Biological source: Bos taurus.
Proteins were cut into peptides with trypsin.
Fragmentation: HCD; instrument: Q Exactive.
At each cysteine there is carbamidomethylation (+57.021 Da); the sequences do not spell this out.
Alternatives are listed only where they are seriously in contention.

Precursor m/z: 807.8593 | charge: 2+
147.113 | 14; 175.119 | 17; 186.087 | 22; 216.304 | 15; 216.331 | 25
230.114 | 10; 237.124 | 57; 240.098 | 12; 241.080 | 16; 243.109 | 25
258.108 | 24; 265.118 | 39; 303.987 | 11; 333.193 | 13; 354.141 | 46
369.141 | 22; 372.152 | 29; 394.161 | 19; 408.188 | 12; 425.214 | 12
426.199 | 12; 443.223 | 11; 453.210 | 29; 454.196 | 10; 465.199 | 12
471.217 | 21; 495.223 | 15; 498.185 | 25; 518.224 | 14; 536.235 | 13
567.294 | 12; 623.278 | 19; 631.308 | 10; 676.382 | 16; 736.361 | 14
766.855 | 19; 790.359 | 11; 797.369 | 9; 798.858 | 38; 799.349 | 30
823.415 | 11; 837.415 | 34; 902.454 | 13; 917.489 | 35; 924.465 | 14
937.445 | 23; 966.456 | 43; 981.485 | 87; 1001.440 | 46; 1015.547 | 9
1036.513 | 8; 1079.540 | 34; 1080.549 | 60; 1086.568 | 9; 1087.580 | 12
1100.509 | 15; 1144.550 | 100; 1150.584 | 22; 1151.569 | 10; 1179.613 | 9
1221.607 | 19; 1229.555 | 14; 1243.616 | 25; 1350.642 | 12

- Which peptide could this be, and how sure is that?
  QEQEVGM(ox)TESFWK
Chance of being right: 0.99

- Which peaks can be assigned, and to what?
  * 147.113 = y1
* 333.193 = y2
* 567.294 = y4
* 1001.440 = y8
* 1100.509 = y9
* 1229.555 = y10
* 258.108 = b2
* 937.445 = y8-CH4SO
* 1036.513 = y9-CH4SO
* 240.098 = b2-H2O
* 241.080 = b2-NH3
* 369.141 = b3-NH3
* 498.185 = b4-NH3
* 230.114 = a2
* 798.858 = p-H2O++
* 799.349 = p-NH3++
* 465.199 = int(TESF)

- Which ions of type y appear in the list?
  y1, y2, y4, y8, y9 and y10.

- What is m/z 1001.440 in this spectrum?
  m/z 1001.440 represents y8, namely the last 8 residues (GMTESFWK), charge 1+.